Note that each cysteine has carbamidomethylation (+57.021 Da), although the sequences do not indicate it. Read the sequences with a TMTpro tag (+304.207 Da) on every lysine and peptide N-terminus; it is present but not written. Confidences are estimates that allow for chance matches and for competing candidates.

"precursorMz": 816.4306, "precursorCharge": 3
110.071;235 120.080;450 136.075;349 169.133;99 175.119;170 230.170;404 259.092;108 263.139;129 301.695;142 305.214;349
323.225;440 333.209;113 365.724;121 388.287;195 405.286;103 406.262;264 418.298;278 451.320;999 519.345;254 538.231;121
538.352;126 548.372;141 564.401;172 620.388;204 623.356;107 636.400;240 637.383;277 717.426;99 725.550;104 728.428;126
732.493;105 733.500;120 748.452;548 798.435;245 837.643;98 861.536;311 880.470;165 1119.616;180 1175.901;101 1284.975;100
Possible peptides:
* TITQIEEFSDVNEGEK | 0.99
Chemical formula: C94[13C]14H173N21[15N]4O38
Calculated monoisotopic mass: 2446.2724 Da
Cleavages seen: 9 of 15
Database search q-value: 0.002
Measured neutral mass: 2446.270 Da
Peak labels: y1 +K (451.32) | y3 +GE (637.38) | y5 +NE (880.47) | b1 +T (406.26) | b2 +I (519.35) | b3 +T (620.39) | b4 +Q (748.45) | b5 +I (861.54) | b7 +EE (1119.62) | internal EE (259.09) | immonium F (120.08) | whole tag (305.21)

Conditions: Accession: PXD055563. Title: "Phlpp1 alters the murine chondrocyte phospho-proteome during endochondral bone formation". The sample is from Mus musculus. The sample: material: chondrocytes; extract: total protein (unenriched); fraction: 05. Cleavage enzyme: trypsin. Acquisition instrument: Orbitrap Fusion Lumos.